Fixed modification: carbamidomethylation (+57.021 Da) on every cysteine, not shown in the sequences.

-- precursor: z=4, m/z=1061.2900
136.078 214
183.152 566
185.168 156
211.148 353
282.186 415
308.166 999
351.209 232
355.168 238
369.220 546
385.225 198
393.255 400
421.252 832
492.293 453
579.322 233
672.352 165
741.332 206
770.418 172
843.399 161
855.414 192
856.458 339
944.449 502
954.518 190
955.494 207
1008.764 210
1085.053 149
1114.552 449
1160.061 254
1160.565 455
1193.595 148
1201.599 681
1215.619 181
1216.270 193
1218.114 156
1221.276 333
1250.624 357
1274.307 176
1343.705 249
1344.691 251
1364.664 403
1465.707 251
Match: [Gln->pyro-Glu]-QVPLASPSSMSAALRGISCYLKELEQAEQGQGLLEERGR (low, 60%)
Identified fragments: 136.078 is Imm-Y; 282.186 is int(PLA); 308.166 is b3; 369.220 is int(PLAS); 393.255 is a4; 421.252 is b4; 492.293 is b5; 579.322 is b6; 1160.565 is y31+++; 1215.619 is b23++; 1344.691 is y37+++

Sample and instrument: The sample is from Homo sapiens. enzyme=trypsin. The experiment used HCD for fragmentation.